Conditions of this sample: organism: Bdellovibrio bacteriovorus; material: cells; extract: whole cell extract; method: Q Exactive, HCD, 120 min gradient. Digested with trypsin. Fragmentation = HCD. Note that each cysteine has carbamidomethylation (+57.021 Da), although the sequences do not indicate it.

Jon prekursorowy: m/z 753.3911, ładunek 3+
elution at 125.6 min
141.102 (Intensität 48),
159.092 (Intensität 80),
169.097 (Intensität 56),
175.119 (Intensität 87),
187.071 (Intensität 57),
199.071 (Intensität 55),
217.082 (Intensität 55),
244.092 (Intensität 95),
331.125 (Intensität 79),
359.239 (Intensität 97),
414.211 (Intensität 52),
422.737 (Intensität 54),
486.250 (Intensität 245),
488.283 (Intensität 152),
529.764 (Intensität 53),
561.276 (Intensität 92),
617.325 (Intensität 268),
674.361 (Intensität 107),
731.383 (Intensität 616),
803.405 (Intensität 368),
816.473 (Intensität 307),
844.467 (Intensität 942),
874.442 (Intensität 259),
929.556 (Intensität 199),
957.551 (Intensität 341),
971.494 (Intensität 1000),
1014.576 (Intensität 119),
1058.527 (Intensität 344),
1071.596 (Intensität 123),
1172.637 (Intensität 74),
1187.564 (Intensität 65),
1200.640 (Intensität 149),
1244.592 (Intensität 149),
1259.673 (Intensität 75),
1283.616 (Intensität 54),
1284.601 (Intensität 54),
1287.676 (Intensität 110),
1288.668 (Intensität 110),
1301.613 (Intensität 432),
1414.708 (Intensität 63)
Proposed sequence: REQFLGLIGGESPAWEEALR, probability 0.99
Modifications: none
Intensity explained: 99%
Protein match: Flagellar motor switch protein FliG C-terminal domain-containing protein (B9G79_14110, A0A1Z3NB04)
Organism: Bdellovibrio bacteriovorus
Measured neutral mass: 2257.151 Da
Explained peaks:
y8	971.494
b7	844.467
b6	731.383
y12	1301.613
y6	803.405
y9	1058.527
b8	957.551
a7	816.473
y5	617.325
y7	874.442
y8^2	486.250
a8	929.556
y4	488.283
y11	1244.592
b11	1200.640
b10	1071.596
b9	1014.576
b12 iso1	1288.668
b12	1287.676
b5	674.361
y3	359.239
int(GGE)	244.092
b4	561.276
y1	175.119
W immonium	159.092
int(GGES)	331.125
a12	1259.673
a11	1172.637
y10	1187.564
y13	1414.708
int(GE)	187.071
int(PA)	169.097
int(ES)	217.082
int(ES-H2O)	199.071
b7^2	422.737
y9^2	529.764
b3	414.211
int(PA-CO)	141.102